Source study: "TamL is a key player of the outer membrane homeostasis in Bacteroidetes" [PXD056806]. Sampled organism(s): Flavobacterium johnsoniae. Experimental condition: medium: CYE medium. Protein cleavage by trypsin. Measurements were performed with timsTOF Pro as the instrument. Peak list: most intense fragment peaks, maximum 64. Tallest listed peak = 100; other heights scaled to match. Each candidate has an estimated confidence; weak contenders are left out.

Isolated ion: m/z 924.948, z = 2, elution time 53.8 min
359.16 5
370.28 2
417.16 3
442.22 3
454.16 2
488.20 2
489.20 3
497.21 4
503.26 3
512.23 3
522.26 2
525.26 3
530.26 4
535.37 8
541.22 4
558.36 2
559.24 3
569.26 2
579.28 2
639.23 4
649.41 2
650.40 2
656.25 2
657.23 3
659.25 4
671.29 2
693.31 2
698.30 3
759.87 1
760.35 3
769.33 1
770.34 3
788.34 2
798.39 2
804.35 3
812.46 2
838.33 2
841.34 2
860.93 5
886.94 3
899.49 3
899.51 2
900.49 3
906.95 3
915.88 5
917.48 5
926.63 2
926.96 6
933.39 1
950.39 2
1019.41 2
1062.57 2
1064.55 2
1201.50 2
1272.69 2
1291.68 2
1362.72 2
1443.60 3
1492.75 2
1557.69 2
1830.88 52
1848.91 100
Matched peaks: prec = 1848.91, y4 = 535.37, b3 = 359.16, y14^2+ = 860.93, b5-H2O = 541.22, b6-NH3 = 657.23, b5 = 559.24, b12-H2O = 1443.60, y7 = 899.49, b4 = 488.20, y5 = 649.41, y10-H2O = 1272.69, b6-H2O = 656.25, y8 = 1062.57, y3-H2O = 370.28, b13-NH3 = 1557.69, y6 = 812.46, b7-H2O = 769.33, b8-NH3 = 933.39
Peptide matches:
#1 QETEADLYSYNFLKK (90%)
Mods: none; Share of listed intensity explained: 48%; Cleavages seen: 9 of 14; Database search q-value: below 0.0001; Measured neutral mass: 1847.881 Da